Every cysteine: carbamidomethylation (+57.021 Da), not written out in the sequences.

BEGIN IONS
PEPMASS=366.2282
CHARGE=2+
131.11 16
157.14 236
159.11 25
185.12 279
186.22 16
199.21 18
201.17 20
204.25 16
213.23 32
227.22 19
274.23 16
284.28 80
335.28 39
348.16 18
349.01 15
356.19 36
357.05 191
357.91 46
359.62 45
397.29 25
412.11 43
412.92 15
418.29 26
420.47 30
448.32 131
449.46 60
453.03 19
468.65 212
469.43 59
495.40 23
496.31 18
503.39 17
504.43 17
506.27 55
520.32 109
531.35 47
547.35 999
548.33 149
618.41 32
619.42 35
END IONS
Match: AIVLMGK 99%
Error: +1.0 ppm; Explained intensity: 65%; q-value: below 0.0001; Protein match: 60S acidic ribosomal protein P0 (CGI_10010682, K1QWX2); Residues: 51-57; Measured neutral mass: 730.442 Da; Residues whose order the peaks leave open: A1-I2, M5-K7
Peak identities:
547.35 y5+
185.12 b2+
157.14 a2+
357.05 parent-H2O++
548.33 y5+ isotope
448.32 y4+
284.28 b3+
335.28 y3+
397.29 b4+

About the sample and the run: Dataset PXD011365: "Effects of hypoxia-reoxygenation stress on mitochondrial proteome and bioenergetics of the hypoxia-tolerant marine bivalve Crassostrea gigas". This one is from Magallana gigas. enzyme=trypsin. Fragments were measured at unit resolution, so match them within 0.5 m/z.